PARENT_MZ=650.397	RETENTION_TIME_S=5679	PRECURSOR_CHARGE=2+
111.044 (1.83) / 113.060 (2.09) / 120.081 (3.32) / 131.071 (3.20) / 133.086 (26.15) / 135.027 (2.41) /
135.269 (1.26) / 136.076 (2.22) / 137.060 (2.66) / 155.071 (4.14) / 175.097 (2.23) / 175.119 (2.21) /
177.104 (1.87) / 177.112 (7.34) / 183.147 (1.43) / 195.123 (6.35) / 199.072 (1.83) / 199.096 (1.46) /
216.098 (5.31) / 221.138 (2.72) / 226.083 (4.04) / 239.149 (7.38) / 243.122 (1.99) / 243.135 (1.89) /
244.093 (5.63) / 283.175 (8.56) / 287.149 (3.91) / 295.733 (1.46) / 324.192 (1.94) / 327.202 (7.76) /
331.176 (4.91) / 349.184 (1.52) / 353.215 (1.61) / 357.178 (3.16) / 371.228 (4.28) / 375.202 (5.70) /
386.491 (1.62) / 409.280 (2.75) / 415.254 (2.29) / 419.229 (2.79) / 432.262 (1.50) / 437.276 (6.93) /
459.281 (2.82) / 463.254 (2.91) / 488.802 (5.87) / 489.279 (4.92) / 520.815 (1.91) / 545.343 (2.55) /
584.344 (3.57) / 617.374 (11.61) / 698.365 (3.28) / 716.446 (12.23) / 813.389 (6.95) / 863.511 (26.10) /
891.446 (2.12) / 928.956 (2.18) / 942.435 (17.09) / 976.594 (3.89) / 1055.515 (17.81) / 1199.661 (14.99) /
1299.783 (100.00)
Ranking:
1. [Gln->pyro-Glu]-QVIIFVKSVQR 99%
Mods: cyclisation to pyroglutamate on the N-terminus
Theoretical neutral mass: 1298.7711 Da
Intensity explained: 46%
Cleavages seen: 7 of 10
Protein match: ATP-dependent RNA helicase DDX39A (DDX39A, O00148)
Location: 288-298
Protein's organism: Homo sapiens
Measured neutral mass: 1298.779 Da
Residues whose order the peaks leave open: Q1-V2, S8-Q10
Identified fragments:
Imm-F 120.081
y1 175.119
b3 324.192
a4 409.280
y7 2+ 432.262
b4 437.276
y8 2+ 488.802
y4 489.279
y9 2+ 545.343
b5 584.344
y5 617.374
y6 716.446
y7 863.511
y8 976.594
precursor 1299.783
Probably co-isolated: NEIEDTFRQF (2+), giving b2 244.093, b3 357.178, y5 698.365, y6 813.389, y7 942.435, y8 1055.515

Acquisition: The sample was prepared from Homo sapiens. Sample conditions: material: primary tumor tissue (colon); clinical group: colorectal adenocarcinoma; extract: HLA class I peptides (W6/32 immunoprecipitation). No protease was used to prepare these peptides. The instrument used was Orbitrap Ascend.